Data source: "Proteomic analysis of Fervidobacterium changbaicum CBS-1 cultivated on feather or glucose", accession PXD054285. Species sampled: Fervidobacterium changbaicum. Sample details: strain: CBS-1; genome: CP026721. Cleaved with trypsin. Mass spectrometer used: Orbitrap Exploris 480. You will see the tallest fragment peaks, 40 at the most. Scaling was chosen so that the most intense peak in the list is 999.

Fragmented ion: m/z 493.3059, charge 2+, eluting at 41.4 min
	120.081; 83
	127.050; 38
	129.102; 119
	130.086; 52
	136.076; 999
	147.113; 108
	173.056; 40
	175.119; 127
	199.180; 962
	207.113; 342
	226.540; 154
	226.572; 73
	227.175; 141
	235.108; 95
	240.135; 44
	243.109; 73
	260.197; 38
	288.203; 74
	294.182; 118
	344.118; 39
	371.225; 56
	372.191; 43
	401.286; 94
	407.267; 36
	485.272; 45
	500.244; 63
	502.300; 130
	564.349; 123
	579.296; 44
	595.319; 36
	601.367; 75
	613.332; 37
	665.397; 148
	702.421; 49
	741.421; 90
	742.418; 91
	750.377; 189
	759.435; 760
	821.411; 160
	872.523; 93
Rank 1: LIGTVNQLK (confident, 99%)
Modified residues: none; Theoretical neutral mass: 984.5968 Da; Precursor error: +0.5 ppm; Matched intensity: 48%; Cleavages seen: 7 of 8; Taxon: Fervidobacterium changbaicum; Order not shown by the fragments: N6-Q7
Fragment ions: 199.180 (a2); 759.435 (y7); 227.175 (b2); 502.300 (y4); 129.102 (y1-H2O); 147.113 (y1); 872.523 (y8); 742.418 (y7-NH3); 741.421 (y7-H2O); 601.367 (y5); 243.109 (int. NQ); 371.225 (y3-NH3); 130.086 (y1-NH3); 702.421 (y6); 485.272 (y4-NH3); 372.191 (int. GTVN); 260.197 (y2)